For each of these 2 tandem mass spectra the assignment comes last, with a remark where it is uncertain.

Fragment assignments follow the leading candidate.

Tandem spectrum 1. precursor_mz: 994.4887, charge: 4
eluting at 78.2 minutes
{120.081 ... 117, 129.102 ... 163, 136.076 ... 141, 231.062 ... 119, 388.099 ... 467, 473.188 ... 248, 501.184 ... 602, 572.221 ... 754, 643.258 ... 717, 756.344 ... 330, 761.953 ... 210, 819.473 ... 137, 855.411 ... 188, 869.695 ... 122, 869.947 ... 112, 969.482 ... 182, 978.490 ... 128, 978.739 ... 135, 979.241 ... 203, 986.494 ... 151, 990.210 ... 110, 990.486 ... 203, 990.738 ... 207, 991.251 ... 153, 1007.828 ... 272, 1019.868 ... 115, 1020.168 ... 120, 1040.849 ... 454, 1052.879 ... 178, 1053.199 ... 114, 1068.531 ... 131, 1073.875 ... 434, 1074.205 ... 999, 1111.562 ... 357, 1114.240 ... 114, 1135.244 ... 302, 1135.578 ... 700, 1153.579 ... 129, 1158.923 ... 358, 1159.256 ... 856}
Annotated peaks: 761.953: y14²⁺, 819.473: y15²⁺ +D, 969.482: y28³⁺, 1007.828: y29³⁺ +D, 1040.849: y30³⁺ +V, 1073.875: y31³⁺ +V, 1111.562: y32³⁺ +L, 1135.244: y33³⁺ +A, 1158.923: y34³⁺ +A, 388.099: b3 +[Acetyl]-DDD, 501.184: b4 +I, 572.221: b5 +A, 643.258: b6 +A, 756.344: b7 +L, 855.411: b8 +V, 473.188: a4, 978.490: precursor-CH4SO⁴⁺, 231.062: internal-DD, 120.081: F immonium, 978.739: precursor-CH4SO⁴⁺ M+1, 1074.205: y31³⁺ M+1, 1135.578: y33³⁺ M+1, 1159.256: y34³⁺ M+1
Possible peptides:
  [Acetyl]-DDDIAALVVDNGSGM[Oxidation]C[Carbamidomethyl]KAGFAGDDAPRAVFPSIVGRPR (confidence 35%)
  another sequence or form (confidence 65%)

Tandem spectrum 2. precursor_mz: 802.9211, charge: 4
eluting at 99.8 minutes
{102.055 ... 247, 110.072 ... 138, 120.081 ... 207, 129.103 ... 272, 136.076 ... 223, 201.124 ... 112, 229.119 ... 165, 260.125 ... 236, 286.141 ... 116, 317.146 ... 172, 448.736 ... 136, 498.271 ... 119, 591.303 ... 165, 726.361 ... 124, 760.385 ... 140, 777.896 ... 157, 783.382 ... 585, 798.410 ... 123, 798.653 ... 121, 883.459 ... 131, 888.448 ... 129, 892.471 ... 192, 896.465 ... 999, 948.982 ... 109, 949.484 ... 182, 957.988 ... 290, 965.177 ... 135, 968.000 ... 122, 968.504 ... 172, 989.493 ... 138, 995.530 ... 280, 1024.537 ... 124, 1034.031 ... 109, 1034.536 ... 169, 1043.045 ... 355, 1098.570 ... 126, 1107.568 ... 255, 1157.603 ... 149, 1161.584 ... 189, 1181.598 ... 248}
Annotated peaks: 260.125: y3 +PSG, 317.146: y4 +G, 760.385: y8, 888.448: y9 +Q, 989.493: y10 +T, 1161.584: y12 +TA, 892.471: y18²⁺, 957.988: y19²⁺ +M, 1043.045: y21²⁺ +GL, 1107.568: y22²⁺ +E, 726.361: b6, 783.382: b7 +G, 896.465: b8 +I, 448.736: b8²⁺, 995.530: b9 +V, 498.271: b9²⁺, 1181.598: b11 +EG, 591.303: b11²⁺, 968.000: b18²⁺, 1024.537: b19²⁺ +I, 883.459: y18-H2O²⁺, 948.982: y19-H2O²⁺, 949.484: y19-NH3²⁺, 1034.031: y21-H2O²⁺, 1034.536: y21-NH3²⁺, 1098.570: y22-H2O²⁺, 798.410: precursor-H2O⁴⁺, 798.653: precursor-NH3⁴⁺, 201.124: internal-TV, 229.119: internal-VE, 286.141: internal-VEG, 102.055: E immonium, 110.072: H immonium, 120.081: F immonium, 968.504: b18²⁺ M+1
Possible peptides:
  VIHDNFGIVEGLMTTVHAITATQKTVDGPSG (confidence 99%)

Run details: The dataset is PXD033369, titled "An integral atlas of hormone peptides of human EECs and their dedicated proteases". Sample species: Homo sapiens. The proteins had been digested by trypsin. The instrument in this experiment was Orbitrap Exploris 480.